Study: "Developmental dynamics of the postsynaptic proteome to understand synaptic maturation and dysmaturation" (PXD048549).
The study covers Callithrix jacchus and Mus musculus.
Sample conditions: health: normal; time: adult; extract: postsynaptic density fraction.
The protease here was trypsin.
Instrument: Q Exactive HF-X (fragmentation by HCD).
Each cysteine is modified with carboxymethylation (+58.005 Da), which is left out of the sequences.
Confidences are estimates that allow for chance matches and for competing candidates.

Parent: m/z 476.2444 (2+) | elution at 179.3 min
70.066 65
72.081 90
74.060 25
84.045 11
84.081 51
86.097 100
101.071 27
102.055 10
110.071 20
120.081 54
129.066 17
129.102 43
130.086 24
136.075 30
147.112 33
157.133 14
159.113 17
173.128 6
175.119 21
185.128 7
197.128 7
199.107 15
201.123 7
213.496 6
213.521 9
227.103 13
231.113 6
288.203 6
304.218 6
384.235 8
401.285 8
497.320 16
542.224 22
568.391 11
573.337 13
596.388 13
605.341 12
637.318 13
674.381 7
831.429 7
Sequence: GASVDDFLK
Match probability: 0.90
Modified residues: none
Elemental formula: C42H66N10O15
Calculated monoisotopic mass: 950.4709 Da
Explained intensity: 52%
Backbone bonds with an ion: 3 of 8
Protein match: RIMS-binding protein 2 (RIMBP2, A0A2R8M5L9)
Residues: 894-902
Species: Callithrix jacchus
Order not shown by the fragments: G1-A2, S3-V4, D5-L8
Peak assignments:
70.066 65 unknown
72.081 90 immonium V
74.060 25 unknown
84.045 11 unknown
84.081 51 immonium K-NH3
86.097 100 immonium L/I
101.071 27 a2
102.055 10 unknown
110.071 20 unknown
120.081 54 immonium F
129.066 17 b2
129.102 43 y1-H2O
130.086 24 y1-NH3
136.075 30 unknown
147.112 33 y1
157.133 14 unknown
159.113 17 unknown
173.128 6 unknown
175.119 21 unknown
185.128 7 unknown
197.128 7 unknown
199.107 15 unknown
201.123 7 unknown
213.496 6 unknown
213.521 9 unknown
227.103 13 unknown
231.113 6 unknown
288.203 6 unknown
304.218 6 unknown
384.235 8 unknown
401.285 8 unknown
497.320 16 unknown
542.224 22 unknown
568.391 11 unknown
573.337 13 unknown
596.388 13 unknown
605.341 12 unknown
637.318 13 y5
674.381 7 unknown
831.429 7 unknown